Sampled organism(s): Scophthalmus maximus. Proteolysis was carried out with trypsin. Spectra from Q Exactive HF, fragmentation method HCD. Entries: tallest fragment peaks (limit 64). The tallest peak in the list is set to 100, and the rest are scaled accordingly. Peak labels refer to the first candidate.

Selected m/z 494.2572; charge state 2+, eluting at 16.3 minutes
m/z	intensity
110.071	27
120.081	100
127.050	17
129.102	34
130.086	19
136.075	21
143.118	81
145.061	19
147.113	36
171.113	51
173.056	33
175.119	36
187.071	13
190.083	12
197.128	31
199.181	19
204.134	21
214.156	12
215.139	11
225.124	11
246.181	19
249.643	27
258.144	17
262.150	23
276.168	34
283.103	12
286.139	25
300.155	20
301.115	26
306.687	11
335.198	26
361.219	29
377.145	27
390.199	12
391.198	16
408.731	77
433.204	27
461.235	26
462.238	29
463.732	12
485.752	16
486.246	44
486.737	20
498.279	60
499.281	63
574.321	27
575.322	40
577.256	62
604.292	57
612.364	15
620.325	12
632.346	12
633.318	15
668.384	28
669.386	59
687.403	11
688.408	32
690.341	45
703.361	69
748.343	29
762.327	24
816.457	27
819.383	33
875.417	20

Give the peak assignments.
- imm. H, 110.071
- imm. F, 120.081
- a2, 145.061
- b2, 173.056
- y1, 175.119
- y4++, 249.643
- y2, 262.150
- y3, 361.219
- b4, 377.145
- y4, 498.279
- y6, 668.384

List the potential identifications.
1) GDFGIHVSR - 90%

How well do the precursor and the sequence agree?
Expected m/z 494.2540; deviation +6.5 ppm.

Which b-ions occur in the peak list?
b2 and b4.